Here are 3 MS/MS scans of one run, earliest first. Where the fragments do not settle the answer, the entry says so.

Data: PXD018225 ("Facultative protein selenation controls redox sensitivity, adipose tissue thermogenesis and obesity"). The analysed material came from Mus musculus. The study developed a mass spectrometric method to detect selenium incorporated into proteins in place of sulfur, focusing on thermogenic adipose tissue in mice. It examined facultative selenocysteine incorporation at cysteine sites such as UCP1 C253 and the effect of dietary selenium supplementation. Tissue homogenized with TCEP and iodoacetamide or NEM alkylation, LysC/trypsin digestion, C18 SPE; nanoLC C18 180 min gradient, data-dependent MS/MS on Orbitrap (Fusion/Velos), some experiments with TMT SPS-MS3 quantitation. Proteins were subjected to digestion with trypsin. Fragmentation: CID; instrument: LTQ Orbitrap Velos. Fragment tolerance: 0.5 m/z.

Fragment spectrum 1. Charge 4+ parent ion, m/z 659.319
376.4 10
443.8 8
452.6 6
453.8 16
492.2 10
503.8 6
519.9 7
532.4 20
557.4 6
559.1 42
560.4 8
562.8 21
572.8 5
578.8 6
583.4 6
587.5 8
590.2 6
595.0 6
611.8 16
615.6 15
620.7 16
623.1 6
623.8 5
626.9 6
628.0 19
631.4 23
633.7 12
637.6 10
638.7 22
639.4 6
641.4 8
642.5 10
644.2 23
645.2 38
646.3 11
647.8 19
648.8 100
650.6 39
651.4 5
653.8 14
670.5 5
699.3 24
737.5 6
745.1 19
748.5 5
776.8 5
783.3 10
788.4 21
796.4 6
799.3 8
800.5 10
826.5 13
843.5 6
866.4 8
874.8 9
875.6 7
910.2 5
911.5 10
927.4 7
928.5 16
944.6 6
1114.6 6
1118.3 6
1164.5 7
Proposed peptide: [TMT6plex]-GGGGGIGGGFGGGSSGFSGGSGFGSISGAR (0.50)
Peak annotations: 928.5 is b10-H2O, 799.3 is b9, 748.5 is b17++

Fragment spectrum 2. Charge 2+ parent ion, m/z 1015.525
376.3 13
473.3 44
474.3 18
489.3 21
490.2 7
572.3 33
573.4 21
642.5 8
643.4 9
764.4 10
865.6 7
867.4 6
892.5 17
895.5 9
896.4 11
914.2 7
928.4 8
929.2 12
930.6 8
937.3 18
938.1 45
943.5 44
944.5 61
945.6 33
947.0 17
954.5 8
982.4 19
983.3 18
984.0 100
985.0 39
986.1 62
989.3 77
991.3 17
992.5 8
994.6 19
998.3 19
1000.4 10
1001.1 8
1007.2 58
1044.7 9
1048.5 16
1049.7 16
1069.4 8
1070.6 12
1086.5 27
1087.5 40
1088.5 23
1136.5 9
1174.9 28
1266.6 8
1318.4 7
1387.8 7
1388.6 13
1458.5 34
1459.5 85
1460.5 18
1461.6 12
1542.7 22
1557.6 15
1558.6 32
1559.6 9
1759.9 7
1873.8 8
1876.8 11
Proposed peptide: [TMT6plex]-SGDFQMSPYTDVPK[TMT6plex] (0.90)
Peak annotations: 473.3 is y2, 1458.5 is b11, 572.3 is y3, 489.3 is b3, 982.4 is b7, 474.3 is y2 M+1, 1048.5 is y7, 1557.6 is b12, 376.3 is y1, 764.4 is b5, 895.5 is b6, 1266.6 is y9, 490.2 is b3 M+1, 867.4 is a6

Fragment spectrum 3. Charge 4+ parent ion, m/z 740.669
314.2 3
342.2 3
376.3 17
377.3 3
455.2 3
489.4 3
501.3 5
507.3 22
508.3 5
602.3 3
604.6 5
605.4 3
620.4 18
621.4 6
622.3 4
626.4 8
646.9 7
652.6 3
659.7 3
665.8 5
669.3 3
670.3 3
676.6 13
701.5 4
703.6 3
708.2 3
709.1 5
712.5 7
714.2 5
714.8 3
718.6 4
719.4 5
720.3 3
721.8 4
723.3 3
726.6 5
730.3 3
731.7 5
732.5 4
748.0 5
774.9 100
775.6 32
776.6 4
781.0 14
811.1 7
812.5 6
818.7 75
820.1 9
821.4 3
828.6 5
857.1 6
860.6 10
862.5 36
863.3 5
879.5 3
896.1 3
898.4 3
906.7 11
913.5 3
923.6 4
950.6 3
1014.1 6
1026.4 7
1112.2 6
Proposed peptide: [TMT6plex]-K[TMT6plex]GEPISC[Nethylmaleimide]EDLGVSGALTVLMK[TMT6plex] (0.99)
Peak annotations: 507.3 is y2, 620.4 is y3, 376.3 is y1, 906.7 is b12++, 626.4 is b2-H2O, 1014.1 is b15++, 621.4 is y3 M+1, 508.3 is y2 M+1, 719.4 is y4, 377.3 is y1 M+1